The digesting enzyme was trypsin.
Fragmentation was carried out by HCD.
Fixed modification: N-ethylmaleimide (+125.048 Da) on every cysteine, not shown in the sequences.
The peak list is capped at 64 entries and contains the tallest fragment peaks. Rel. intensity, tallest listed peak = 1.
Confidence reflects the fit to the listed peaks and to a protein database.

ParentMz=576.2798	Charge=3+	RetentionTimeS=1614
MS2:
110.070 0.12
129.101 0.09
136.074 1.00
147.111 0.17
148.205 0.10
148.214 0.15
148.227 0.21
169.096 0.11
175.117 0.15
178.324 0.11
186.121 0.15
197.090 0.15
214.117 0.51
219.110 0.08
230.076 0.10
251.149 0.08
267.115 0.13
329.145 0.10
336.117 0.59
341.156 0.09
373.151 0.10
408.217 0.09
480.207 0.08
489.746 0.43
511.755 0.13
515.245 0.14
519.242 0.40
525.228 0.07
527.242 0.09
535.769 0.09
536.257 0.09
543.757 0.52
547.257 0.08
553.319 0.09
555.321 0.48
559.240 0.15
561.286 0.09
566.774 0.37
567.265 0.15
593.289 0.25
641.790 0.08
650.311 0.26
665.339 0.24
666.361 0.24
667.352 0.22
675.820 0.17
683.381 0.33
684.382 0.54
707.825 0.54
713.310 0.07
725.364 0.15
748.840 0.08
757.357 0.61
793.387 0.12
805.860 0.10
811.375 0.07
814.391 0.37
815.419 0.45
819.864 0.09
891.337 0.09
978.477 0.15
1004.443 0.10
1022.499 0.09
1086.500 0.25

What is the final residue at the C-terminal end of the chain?
R, arginine.

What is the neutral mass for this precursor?
The neutral mass is 1725.818 Da, from (m/z − 1.00728) × 3.

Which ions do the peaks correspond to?
757.357 = y13++; 707.825 = y12++; 543.757 = y9++; 214.117 = b2+; 650.311 = y11++; 1086.500 = y9+; 593.289 = y10++; 675.820 = y12-CH4SO++; 186.121 = a2+; 175.117 = y1+; 197.090 = b2-NH3+; 725.364 = y13-CH4SO++; 515.245 = y8++; 511.755 = y9-CH4SO++; 110.070 = imm(H); 329.145 = internal-NVD; 805.860 = y14-NH3++; 553.319 = y4+; 748.840 = y13-NH3++; 811.375 = y6-NH3+; 525.228 = b5-NH3+

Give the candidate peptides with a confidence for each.
* VNVDNVGSNQM(ox)HQIR (98%)

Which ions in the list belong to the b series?
b2.

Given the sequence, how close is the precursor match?
The error is -2.4 ppm relative to the theoretical m/z of 576.2812.